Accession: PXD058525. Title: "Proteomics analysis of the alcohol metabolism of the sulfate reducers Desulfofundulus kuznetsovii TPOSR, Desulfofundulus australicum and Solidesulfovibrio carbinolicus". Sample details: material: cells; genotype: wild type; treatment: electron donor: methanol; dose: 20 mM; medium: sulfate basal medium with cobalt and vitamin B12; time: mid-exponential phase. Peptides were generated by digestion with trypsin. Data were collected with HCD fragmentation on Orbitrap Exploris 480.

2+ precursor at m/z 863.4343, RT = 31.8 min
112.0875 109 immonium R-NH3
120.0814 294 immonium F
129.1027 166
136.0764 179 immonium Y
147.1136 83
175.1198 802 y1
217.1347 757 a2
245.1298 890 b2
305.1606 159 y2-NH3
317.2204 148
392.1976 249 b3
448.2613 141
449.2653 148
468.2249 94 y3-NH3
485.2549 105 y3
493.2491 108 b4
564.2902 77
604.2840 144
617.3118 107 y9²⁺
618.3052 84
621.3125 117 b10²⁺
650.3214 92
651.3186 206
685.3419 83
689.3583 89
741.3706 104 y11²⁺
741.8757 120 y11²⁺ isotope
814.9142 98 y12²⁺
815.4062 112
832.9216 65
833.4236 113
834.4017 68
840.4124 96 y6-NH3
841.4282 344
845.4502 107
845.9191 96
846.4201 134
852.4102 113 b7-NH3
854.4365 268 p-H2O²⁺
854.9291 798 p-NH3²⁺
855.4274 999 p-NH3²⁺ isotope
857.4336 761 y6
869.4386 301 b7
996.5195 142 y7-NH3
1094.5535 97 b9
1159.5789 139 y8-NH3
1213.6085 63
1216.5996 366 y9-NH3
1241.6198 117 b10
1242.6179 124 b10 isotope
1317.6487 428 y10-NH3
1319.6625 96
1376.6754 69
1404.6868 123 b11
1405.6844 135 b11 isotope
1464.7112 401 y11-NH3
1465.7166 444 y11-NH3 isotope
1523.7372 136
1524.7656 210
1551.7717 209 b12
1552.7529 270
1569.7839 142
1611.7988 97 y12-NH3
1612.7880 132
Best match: PFFTGYRPQFYFR, 0.99
Mods: none
Elemental formula: C87H112N20O18
Calculated monoisotopic mass: 1724.8463 Da
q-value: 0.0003
Source protein: Elongation factor Tu (tuf, A0A4P6HN18)
Residues: 325-337
Residues whose order the peaks leave open: G5-R7, P8-Q9